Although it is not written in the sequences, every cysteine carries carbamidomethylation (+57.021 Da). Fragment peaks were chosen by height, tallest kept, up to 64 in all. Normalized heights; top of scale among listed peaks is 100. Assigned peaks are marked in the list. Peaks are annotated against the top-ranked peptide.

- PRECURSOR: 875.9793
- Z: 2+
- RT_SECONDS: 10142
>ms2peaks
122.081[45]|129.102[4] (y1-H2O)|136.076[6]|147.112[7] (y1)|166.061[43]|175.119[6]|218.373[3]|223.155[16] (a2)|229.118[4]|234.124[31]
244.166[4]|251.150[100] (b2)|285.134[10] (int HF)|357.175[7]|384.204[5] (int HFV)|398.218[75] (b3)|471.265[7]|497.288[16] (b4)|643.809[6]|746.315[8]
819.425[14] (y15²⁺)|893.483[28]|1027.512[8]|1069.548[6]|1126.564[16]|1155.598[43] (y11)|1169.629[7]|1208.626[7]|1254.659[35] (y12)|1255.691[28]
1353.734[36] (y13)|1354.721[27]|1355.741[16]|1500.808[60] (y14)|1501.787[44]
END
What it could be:
1. IHFVVSAFAPIISAEK plus a sodium ion in place of a proton (+21.982 Da), site not determined - possible, 40%
Precursor neutral mass: 1749.944 Da

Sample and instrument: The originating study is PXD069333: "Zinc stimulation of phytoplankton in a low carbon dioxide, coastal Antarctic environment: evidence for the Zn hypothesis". Experimental condition: organism: marine phytoplankton community (marine metagenome); material: seawater particulate biomass on GFF filter; setting: coastal Antarctic surface ocean, shipboard incubation. Proteolysis: trypsin. Measured on Orbitrap Fusion.